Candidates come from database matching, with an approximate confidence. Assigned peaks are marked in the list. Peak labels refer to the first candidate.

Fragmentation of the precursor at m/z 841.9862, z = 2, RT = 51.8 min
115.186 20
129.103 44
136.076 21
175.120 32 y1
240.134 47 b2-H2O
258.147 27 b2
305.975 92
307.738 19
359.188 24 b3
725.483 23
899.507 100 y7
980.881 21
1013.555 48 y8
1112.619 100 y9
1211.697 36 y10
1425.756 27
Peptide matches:
#1 EKTLVVNPWLTQVR [0.99]
Modified residues: none
Chemical formula: C77H127N21O21
Mass error: +3.7 ppm
Intensity explained: 61%
Cleavages seen: 7 of 13
Source protein: Low-density lipoprotein receptor-related protein 2 (LRP2, P98164)
Order not shown by the fragments: E1-K2, P8-V13

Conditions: In terms of species, the sample is from Homo sapiens. Experimental condition: run type: fraction series; material: kidney cortex biopsy, pooled; fraction: gel slice 04. The peptides result from digestion with trypsin. MS/MS acquired on Q Exactive HF.